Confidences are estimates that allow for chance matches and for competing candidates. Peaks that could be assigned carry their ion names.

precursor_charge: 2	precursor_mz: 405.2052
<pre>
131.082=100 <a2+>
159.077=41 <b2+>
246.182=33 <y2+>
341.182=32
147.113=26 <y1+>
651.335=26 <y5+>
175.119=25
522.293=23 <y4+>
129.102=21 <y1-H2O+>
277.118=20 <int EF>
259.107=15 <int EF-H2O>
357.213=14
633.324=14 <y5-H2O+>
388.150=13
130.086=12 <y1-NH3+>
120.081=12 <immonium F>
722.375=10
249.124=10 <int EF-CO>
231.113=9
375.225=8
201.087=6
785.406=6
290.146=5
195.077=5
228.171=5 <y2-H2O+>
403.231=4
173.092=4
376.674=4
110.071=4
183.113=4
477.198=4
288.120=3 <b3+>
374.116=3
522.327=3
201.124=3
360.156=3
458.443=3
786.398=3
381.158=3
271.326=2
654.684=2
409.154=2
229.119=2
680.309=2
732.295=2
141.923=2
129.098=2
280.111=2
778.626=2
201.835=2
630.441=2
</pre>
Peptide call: GTEEFVK
Estimated probability: 75%
Alternative assignments: GTEFEVK - 5%
Precursor neutral mass: 808.396 Da

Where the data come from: Proteolysis was carried out with trypsin. Measurements were performed with Q Exactive as the instrument.